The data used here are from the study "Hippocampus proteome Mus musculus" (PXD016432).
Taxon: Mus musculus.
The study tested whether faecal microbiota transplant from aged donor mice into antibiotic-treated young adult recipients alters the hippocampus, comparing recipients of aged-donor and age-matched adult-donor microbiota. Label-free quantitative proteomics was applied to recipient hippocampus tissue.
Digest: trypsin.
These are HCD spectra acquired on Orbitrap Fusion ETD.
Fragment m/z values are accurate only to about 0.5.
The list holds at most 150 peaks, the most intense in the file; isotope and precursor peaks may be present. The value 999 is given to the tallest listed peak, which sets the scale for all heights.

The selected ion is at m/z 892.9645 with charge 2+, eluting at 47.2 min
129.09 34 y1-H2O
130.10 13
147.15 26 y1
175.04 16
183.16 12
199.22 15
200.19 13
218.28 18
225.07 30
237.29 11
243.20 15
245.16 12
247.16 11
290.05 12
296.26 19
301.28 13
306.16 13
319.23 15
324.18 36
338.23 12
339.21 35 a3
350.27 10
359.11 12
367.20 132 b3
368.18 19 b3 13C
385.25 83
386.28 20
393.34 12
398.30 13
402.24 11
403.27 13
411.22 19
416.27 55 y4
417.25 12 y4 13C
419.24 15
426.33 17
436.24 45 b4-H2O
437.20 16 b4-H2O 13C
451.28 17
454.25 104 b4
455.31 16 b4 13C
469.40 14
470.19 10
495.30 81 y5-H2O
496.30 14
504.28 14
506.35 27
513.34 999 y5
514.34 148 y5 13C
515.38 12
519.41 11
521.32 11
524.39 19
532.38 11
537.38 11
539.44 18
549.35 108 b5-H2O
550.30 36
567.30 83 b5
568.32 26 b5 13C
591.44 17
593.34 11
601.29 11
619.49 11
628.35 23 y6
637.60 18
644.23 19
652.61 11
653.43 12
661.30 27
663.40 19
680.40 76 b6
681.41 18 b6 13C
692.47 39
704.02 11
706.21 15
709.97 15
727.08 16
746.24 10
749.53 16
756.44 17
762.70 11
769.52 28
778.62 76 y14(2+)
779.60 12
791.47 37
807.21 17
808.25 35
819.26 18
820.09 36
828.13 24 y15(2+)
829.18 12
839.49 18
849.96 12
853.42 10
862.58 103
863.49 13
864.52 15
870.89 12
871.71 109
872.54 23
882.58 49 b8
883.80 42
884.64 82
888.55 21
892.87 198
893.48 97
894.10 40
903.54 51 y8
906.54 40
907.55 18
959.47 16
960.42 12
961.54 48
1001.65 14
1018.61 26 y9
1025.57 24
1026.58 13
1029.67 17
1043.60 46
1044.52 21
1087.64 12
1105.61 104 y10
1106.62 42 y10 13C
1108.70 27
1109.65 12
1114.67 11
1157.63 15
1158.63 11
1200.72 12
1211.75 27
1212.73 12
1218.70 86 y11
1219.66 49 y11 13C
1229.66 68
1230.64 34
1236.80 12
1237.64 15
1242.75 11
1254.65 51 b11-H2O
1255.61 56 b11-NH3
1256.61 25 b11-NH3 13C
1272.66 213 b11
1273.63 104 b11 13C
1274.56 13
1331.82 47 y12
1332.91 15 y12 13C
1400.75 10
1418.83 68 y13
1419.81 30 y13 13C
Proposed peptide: [+43.0058]-SVHSLISDFKDPPTAK
Estimated confidence: 0.85
Other contenders: none
Theoretical neutral mass: 1783.9105 Da | Error: +2.2 ppm | Explained intensity: 55% | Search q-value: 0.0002 | Protein's organism: Mus musculus | Neutral mass: 1783.914 Da | Order taken from the database: F9-K10, P13-A15